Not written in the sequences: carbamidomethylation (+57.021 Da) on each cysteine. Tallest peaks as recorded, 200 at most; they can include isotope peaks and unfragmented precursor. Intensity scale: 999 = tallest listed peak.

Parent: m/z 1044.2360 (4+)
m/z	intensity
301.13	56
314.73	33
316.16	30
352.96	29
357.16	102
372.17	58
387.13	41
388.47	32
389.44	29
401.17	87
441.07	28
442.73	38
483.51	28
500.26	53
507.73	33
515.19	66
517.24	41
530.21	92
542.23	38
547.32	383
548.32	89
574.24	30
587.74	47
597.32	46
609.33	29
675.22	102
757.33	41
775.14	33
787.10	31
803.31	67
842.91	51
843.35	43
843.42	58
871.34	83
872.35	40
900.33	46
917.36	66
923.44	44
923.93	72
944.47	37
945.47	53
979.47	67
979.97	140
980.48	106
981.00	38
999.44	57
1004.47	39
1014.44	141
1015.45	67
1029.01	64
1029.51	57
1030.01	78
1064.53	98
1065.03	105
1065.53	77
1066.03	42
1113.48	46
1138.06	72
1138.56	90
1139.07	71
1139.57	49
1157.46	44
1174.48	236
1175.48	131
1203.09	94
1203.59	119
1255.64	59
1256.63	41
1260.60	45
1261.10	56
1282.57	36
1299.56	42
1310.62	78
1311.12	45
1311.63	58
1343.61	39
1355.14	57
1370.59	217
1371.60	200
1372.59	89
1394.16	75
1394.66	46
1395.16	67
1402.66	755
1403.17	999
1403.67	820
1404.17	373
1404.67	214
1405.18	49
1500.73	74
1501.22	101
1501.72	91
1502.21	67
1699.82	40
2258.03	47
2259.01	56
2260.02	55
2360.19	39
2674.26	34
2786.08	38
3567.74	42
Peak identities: int(WN) at 301.13 | y3-NH3 at 316.16 | int(CPV) at 357.16 | b3 at 372.17 | int(PCE) at 387.13 | int(PSTD) at 401.17 | b4 at 500.26 | b8++ at 507.73 | int(PCEQ) at 515.19 | int(PSTDE) at 530.21 | y5 at 547.32 | y5 iso1 at 548.32 | b9++ at 587.74 | b5 at 597.32 | int(PCEQC) at 675.22 | y15++ at 842.91 | y15++ iso1 at 843.42 | y17++ at 979.47 | y17++ iso1 at 979.97 | y17++ iso2 at 980.48 | b8 at 1014.44 | b8 iso1 at 1015.45 | y18++ at 1029.01 | y18++ iso1 at 1029.51 | y18++ iso2 at 1030.01 | y19++ at 1064.53 | y19++ iso1 at 1065.03 | y19++ iso2 at 1065.53 | y19++ iso3 at 1066.03 | y20++ at 1138.06 | y20++ iso1 at 1138.56 | y20++ iso2 at 1139.07 | y20++ iso3 at 1139.57 | b9-NH3 at 1157.46 | b9 at 1174.48 | b9 iso1 at 1175.48 | y11 at 1255.64 | y11 iso1 at 1256.63 | y23++ at 1310.62 | y23++ iso1 at 1311.12 | y23++ iso2 at 1311.63 | b11 at 1370.59 | b11 iso1 at 1371.60 | b11 iso2 at 1372.59 | y25-NH3++ at 1394.16 | y25-NH3++ iso1 at 1394.66 | y25-NH3++ iso2 at 1395.16 | y25++ at 1402.66 | y25++ iso1 at 1403.17 | y25++ iso2 at 1403.67 | y25++ iso3 at 1404.17 | y27++ at 1500.73 | y27++ iso1 at 1501.22 | y27++ iso2 at 1501.72 | y27++ iso3 at 1502.21
Sequences that fit: {"AWNKPCEQCPVPSTDEFAVLCGSERPGYYIDITTGR": "probable, 90%"}
Theoretical neutral mass: 4172.9030 Da
Explained intensity: 76%
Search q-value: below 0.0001
Residues whose order the peaks leave open: A1-N3, C6-Q8, P10-V11, P12-S13, T14-E16, L20-C21, G22-R25, P26-D31, I32-R36

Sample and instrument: Taxon: Dicentrarchus labrax. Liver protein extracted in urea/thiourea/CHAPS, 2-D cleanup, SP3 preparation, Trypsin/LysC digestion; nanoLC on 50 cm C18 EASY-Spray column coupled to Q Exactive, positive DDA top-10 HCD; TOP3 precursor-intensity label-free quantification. The sample: material: liver; time: 85 days of feeding. Proteolytic enzyme: trypsin. These spectra were measured on Q Exactive.